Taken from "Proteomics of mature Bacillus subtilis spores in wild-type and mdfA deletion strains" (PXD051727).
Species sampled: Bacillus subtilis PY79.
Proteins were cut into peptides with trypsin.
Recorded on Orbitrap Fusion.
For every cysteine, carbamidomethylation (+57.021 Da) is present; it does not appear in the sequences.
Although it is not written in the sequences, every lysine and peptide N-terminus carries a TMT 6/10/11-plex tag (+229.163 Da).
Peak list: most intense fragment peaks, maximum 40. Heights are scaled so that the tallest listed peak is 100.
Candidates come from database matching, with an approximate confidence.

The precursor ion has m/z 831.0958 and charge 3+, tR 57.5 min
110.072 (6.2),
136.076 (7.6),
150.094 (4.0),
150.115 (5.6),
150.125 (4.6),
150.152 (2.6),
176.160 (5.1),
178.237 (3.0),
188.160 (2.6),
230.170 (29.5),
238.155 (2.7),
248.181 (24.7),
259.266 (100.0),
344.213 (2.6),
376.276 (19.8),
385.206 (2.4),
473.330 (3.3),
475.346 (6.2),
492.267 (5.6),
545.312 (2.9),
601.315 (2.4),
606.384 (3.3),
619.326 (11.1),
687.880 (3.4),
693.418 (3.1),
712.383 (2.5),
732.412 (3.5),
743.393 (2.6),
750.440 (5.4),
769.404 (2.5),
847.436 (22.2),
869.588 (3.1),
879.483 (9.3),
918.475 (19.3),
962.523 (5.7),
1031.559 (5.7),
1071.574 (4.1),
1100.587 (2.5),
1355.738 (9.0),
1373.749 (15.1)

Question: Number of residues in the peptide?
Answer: It contains 19 residues.

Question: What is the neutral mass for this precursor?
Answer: That works out to 2490.266 Da: (m/z − 1.00728) × 3.

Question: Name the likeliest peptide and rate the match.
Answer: NSSTIDALSTM(+15.99)VM(+15.99)EGSMVK 0.90

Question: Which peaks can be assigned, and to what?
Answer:
- 230.170: intact tag
- 344.213: b1
- 376.276: y1
- 475.346: y2
- 601.315: b4-H2O
- 606.384: y3
- 619.326: b4
- 693.418: y4
- 732.412: b5
- 750.440: y5
- 847.436: b6
- 879.483: y6
- 918.475: b7
- 962.523: y7-CH4SO
- 1031.559: b8
- 1100.587: b9-H2O

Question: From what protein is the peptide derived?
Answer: Glyceraldehyde-3-phosphate dehydrogenase 1 (gapA, P09124), residues 290 to 308.

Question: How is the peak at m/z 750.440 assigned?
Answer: The ion y5 accounts for m/z 750.440: the last 5 residues (GSMVK), charge 1+.

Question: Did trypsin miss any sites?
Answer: None were missed.

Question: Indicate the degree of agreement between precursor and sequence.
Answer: We calculate m/z 831.0880, so the error is +9.4 ppm.